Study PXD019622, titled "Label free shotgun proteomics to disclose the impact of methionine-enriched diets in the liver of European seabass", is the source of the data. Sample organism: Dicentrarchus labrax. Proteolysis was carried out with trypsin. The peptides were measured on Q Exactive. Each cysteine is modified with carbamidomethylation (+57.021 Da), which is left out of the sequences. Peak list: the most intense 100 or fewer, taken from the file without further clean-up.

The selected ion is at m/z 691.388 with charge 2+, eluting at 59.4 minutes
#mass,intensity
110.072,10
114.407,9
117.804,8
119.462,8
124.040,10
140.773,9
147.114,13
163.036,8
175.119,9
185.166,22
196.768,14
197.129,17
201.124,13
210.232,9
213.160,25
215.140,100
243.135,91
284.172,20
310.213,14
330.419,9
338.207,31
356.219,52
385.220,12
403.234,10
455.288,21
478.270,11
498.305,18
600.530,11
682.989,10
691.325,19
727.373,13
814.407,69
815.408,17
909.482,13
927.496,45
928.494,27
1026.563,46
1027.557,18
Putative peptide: EIIVISNDITHK
Estimated probability: 99%
Monoisotopic mass: 1380.7613 Da
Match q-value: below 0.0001
Annotated peaks:
- 110.072: imm H
- 147.114: y1
- 185.166: internal IV-28
- 201.124: internal IS
- 213.160: internal IV
- 215.140: a2
- 243.135: b2
- 284.172: y2
- 338.207: b3-18
- 356.219: b3
- 385.220: y3
- 455.288: b4
- 498.305: y4
- 727.373: y6
- 814.407: y7
- 815.408: y7 iso1
- 909.482: y8-18
- 927.496: y8
- 928.494: y8 iso1
- 1026.563: y9